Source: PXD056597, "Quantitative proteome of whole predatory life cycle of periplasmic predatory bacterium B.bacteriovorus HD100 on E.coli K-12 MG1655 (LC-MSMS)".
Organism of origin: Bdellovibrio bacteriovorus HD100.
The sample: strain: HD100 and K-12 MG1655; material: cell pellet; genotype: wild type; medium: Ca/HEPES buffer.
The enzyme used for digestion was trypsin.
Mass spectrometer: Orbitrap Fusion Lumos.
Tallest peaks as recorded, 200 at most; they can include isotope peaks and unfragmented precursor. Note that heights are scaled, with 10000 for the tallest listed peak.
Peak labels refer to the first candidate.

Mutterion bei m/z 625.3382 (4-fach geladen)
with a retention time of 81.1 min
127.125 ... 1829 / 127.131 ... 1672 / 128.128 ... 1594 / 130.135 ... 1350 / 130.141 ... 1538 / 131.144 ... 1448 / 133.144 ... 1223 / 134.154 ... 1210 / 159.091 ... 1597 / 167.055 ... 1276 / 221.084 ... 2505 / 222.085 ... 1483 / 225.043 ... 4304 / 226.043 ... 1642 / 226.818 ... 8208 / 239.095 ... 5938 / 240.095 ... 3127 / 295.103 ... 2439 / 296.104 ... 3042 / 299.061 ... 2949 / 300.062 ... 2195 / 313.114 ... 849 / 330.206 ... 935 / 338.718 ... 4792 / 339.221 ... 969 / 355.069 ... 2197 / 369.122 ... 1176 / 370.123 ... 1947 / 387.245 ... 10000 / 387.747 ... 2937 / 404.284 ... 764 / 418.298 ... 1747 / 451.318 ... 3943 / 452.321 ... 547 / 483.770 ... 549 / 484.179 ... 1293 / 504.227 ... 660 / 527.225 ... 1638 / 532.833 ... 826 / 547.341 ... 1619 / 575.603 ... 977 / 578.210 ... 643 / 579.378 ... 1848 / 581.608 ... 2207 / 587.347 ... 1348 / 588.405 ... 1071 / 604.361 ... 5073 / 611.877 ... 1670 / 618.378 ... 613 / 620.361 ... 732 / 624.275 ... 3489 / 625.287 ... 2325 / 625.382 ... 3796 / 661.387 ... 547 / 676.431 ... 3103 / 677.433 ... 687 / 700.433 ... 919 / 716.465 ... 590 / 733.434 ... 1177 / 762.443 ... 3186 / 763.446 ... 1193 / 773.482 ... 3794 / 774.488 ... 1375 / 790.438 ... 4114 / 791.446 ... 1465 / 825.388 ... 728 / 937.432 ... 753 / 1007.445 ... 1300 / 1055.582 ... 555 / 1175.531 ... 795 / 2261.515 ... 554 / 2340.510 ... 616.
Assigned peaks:
mz,ion
451.318,y1 +K(+304.21)
579.378,y2 +Q
676.431,y3 +P
338.718,y3^2+
773.482,y4 +P
387.245,y4^2+
418.298,b1 +(+304.21)-I
547.341,b2 +E
604.361,b3 +G
790.438,b4 +W
1055.582,b7 +PPA
330.206,y3-NH3^2+
762.443,a4
527.225,PAGWD internal
624.275,PPAGWD internal
159.091,immonium W
127.125,reporter
127.131,reporter
128.128,reporter
130.135,reporter
130.141,reporter
131.144,reporter
133.144,reporter
134.154,reporter
339.221,y3^2+ iso1
387.747,y4^2+ iso1
452.321,y1 iso1
677.433,y3 iso1
763.446,a4 iso1
774.488,y4 iso1
791.446,b4 iso1
Interpretation: (+304.21)-IEGWPPAGWDPSQPPQK(+304.21) (99%)
Modified residues: a TMTpro tag on the N-terminus and a TMTpro tag on K17 | Calculated monoisotopic mass: 2497.3251 Da | Precursor error: -0.6 ppm | Share of listed intensity explained: 50% | Cleavages seen: 9 of 16 | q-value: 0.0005 | Protein match: DNA-directed RNA polymerase subunit alpha (rpoA, Q6MJ36) | Residues: 322-338 | Protein's organism: Bdellovibrio bacteriovorus | Neutral mass: 2497.324 Da | Stretches of unproven order: P5-A7, G8-Q13